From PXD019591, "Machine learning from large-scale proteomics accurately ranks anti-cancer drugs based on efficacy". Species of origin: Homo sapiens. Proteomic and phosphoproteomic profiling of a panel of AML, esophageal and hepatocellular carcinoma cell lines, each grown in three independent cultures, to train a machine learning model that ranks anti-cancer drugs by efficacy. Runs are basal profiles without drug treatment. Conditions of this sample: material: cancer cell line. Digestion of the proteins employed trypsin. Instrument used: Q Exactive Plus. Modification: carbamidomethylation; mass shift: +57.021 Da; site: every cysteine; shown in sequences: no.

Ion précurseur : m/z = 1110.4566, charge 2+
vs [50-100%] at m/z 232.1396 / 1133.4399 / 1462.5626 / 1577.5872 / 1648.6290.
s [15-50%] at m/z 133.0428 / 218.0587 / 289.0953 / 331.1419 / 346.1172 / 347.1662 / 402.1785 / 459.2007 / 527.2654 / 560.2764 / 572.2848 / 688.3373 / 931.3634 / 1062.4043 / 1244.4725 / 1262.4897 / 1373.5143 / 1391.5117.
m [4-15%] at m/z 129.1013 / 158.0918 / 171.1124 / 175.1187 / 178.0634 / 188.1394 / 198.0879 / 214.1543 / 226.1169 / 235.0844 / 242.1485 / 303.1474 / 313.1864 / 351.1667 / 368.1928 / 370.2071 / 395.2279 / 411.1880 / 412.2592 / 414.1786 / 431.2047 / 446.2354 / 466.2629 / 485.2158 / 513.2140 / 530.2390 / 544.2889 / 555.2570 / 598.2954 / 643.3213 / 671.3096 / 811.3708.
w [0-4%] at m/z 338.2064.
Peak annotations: y1+ 175.1187, y2+ 232.1396, y3+ 347.1662, y4+ 446.2354, y5+ 560.2764, y6+ 688.3373, y7+ 931.3634, y8+ 1062.4043, y9+ 1133.4399, y10+ 1262.4897, y12+ 1462.5626, y13+ 1577.5872, y14+ 1648.6290, b2+ 171.1124, b3+ 331.1419, b4+ 459.2007, b5+ 572.2848, b6+ 643.3213, y1-NH3+ 158.0918, y6-NH3+ 671.3096, y10-H2O+ 1244.4725, y11-H2O+ 1373.5143, b5-NH3+ 555.2570, b8-H2O+ 811.3708, a3+ 303.1474, a4+ 431.2047, a5+ 544.2889, internal QL-CO 214.1543, internal GC 218.0587, internal QL 242.1485, internal CQ 289.0953, internal QLA 313.1864, internal GCQ 346.1172, internal CQL 402.1785, imm. C(cam) 133.0428
Proposed peptides:
1. LGCQLADAEEAMY[Phospho]QNVDGR | 99%
PTMs: phosphorylation on Y13 | Elemental formula: C87H139N26O36PS2 | Theoretical neutral mass: 2218.9024 Da | Mass error: -1.7 ppm | Protein: Receptor-type tyrosine-protein kinase FLT3 (FLT3, P36888) | Precursor neutral mass: 2218.899 Da | Cleavage: one end was not made by the enzyme | Residues the ladder does not order: L1-G2, A8-E9